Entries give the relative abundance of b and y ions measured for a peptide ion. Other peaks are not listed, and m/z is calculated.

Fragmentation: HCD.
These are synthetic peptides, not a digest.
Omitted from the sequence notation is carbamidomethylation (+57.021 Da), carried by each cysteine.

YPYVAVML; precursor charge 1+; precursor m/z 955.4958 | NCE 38
261.123 999 b2
263.142 112 y2
424.187 250 b3
523.255 84 b4
594.292 59 b5
693.361 20 b6

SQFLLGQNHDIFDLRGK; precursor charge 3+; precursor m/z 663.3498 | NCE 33
147.113 25 y1
204.134 27 y2
216.098 999 b2
360.235 51 y3
363.166 349 b3
473.319 690 y4
476.250 70 b4
550.796 72 y9^2
588.346 95 y5
589.334 38 b5
607.817 86 y10^2
671.847 34 y11^2
700.357 531 y12^2
700.852 410 b12^2
735.415 174 y6
756.900 551 y13^2
813.442 331 y14^2
848.499 180 y7
886.976 426 y15^2
963.526 195 y8
1100.585 117 y9
1214.628 90 y10
1342.686 11 y11
1399.708 64 y12
1400.696 38 b12
1512.792 19 y13

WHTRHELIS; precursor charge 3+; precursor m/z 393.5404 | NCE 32
106.050 584 y1
110.071 219 imm. H
219.134 52 y2
324.146 241 b2
359.680 199 b5^2
424.202 999 b6^2
425.193 34 b3
480.744 460 b7^2
581.294 81 b4
718.353 74 b5
847.396 210 b6
960.480 62 b7

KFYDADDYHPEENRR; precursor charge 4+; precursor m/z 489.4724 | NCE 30
175.119 71 y1
223.135 162 y3^2
235.121 6 y5^3
267.472 8 y6^3
276.171 41 b2
287.656 43 y4^2
313.153 111 b5^2
313.158 111 y7^3
331.220 3 y2
352.178 12 y5^2
367.513 236 y8^3
400.704 999 y6^2
405.855 75 y9^3
428.180 3 b7^2
439.234 19 b3
444.197 22 y10^3
445.263 16 y3
467.876 50 y11^3
469.234 186 y7^2
506.219 32 y12^3
550.765 183 y8^2
554.261 40 b4
560.573 65 y13^3
574.306 9 y4
578.241 20 b9^2
608.279 149 y9^2
609.596 33 y14^3
625.298 19 b5
665.792 115 y10^2
691.288 9 b11^2
701.311 209 y11^2
703.348 5 y5
740.325 25 b6
755.810 10 b12^2
758.824 365 y12^2
800.401 19 y6
840.356 102 y13^2
855.352 65 b7
1018.415 29 b8

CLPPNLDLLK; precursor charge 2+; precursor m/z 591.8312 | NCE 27
147.113 26 y1
274.122 225 b2
371.175 22 b3
373.281 14 y3
406.747 24 y7^2
455.274 999 y8^2
488.308 4 y4
511.816 4 y9^2
715.435 7 y6
812.488 104 y7
909.540 923 y8

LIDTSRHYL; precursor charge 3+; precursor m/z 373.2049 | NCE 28
132.102 336 y1
227.175 128 b2
295.165 307 y2
388.706 469 y6^2
432.224 72 y3
446.220 999 y7^2
493.756 56 b8^2
502.762 639 y8^2
675.357 332 y5
776.405 422 y6
891.432 721 y7

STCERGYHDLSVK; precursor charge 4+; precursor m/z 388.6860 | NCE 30
147.113 999 y1
189.087 197 b2
246.181 181 y2
333.213 345 y3
349.695 198 y6^2
401.875 109 y10^3
446.297 233 y4
455.219 784 y11^3
459.738 58 y8^2
488.902 585 y12^3
553.720 125 b9^2
561.324 475 y5
602.309 141 y10^2
610.262 221 b10^2
682.325 216 y11^2
698.383 107 y6

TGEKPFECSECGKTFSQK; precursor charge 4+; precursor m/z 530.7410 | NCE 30
147.113 270 y1
159.076 359 b2
362.203 86 y3
478.237 200 y8^2
509.272 112 y4
513.267 124 b5
542.758 134 y9^2
568.917 116 y14^3
586.274 468 y10^2
610.320 157 y5
611.615 266 y15^3
654.629 300 y16^3
660.335 103 b6
666.290 544 y11^2
673.636 999 y17^3
730.811 227 y12^2
789.378 114 b7
804.345 127 y13^2
852.871 969 y14^2
1084.509 74 y9

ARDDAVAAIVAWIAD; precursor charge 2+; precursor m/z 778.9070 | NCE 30
134.045 41 y1
205.082 108 y2
318.166 119 y3
343.172 8 b3
350.175 35 b7^2
385.693 320 b8^2
442.235 857 b9^2
458.199 43 b4
491.769 919 b10^2
504.245 37 y4
527.288 359 b11^2
529.237 35 b5
575.282 10 y5
620.328 186 b12^2
628.305 72 b6
676.870 25 b13^2
699.342 87 b7
712.388 14 b14^2
743.388 11 y14^2
770.379 420 b8
858.472 7 y8
883.463 532 b9
929.509 6 y9
982.532 270 b10
1028.578 8 y10
1053.569 999 b11
1239.648 310 b12
1352.732 18 b13